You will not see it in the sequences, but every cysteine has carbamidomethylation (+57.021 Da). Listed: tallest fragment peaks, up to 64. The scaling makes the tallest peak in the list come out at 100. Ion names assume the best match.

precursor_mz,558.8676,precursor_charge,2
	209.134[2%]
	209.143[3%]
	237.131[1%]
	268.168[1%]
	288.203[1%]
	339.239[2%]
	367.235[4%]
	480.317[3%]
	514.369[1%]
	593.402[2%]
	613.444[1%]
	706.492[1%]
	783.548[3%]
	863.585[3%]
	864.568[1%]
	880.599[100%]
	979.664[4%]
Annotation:
m/z 288.203: y2
m/z 514.369: y4
m/z 613.444: y5
m/z 783.548: y7
m/z 880.599: y8
m/z 979.664: y9
m/z 237.131: b2
m/z 863.585: y8-17
m/z 209.143: a2
m/z 268.168: PGL internal
m/z 367.235: VPGL internal
m/z 480.317: PGLVL internal
m/z 593.402: PGLVLL internal
Candidates:
#1 HVPGLVLLLR, 99%
Modified residues: none | Formula: C53H93N15O11 | Error: +2.5 ppm | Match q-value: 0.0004 | Observed mass: 1115.721 Da | Order not fixed by the main ion series: G4-L5, L9-R10

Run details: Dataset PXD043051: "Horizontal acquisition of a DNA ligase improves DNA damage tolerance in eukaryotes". Organism of origin: Adineta vaga. Recorded for this sample: material: whole animal soluble protein extract. Digestion protease: trypsin. The instrument used was timsTOF Pro.